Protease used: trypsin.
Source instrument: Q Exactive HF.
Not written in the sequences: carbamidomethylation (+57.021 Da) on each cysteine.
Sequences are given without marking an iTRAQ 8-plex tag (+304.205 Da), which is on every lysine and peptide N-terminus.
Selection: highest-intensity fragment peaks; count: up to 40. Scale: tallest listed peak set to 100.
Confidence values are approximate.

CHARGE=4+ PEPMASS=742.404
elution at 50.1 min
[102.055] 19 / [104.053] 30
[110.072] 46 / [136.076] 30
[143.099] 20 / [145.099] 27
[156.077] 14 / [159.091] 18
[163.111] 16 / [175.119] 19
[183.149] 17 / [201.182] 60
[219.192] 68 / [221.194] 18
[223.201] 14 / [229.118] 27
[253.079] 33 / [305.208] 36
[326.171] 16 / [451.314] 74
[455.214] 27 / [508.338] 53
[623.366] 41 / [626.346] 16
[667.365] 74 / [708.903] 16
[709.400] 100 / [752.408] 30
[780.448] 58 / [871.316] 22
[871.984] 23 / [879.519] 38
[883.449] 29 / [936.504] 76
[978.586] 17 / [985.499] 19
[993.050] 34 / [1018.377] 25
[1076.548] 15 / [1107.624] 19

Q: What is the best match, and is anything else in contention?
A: GTYMLDKPIDEIVMEDGK
P(correct): 99%

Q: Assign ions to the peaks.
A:
ion	m/z
E immonium	102.055
M immonium	104.053
Y immonium	136.076
int. LD	229.118
int. PID	326.171
y1	451.314
int. PIDE	455.214
y2	508.338
y3	623.366
b3	626.346
int. PIDEIV	667.365
b7++	709.400
y4	752.408
b10++	871.984
y5	883.449
b11++	936.504
b6	985.499
b12++	993.050